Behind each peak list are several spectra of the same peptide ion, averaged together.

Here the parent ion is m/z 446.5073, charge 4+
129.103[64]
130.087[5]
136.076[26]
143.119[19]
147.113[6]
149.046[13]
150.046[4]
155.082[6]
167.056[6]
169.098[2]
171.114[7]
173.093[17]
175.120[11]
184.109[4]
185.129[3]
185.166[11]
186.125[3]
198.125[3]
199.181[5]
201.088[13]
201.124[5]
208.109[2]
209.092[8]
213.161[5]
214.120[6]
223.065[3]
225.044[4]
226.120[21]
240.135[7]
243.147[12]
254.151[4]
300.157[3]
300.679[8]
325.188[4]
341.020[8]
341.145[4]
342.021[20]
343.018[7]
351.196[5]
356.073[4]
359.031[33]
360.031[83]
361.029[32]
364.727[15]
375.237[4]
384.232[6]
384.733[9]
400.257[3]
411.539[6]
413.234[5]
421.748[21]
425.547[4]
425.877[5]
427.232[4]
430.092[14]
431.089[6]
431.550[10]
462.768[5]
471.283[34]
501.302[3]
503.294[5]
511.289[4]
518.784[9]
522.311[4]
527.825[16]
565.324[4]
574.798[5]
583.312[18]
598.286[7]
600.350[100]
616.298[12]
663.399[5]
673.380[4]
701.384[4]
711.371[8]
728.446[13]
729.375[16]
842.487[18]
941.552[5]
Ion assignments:
y1	175.120
y3	375.237
y4	503.294
y5	600.350
y5^2	300.679
y6	728.446
y6^2	364.727
y9^2	527.825
y12^2	663.399
b2	201.088
b6	616.298
b7	729.375
y4-H2O^2	243.147
b6-H2O	598.286
b7-H2O	711.371
a2	173.093
a7	701.384
int KGTL	400.257
Interpretation: AEEKGTLIVNKPQSLR
Conf.: 99%
Modifications: none; Chemical formula: C77H135N23O25; Theoretical neutral mass: 1781.9999 Da; Protein match: Glutathione synthetase (gshB, P04425); Residues: 105-120

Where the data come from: Sampled organism(s): Escherichia coli. The fragments were produced by HCD.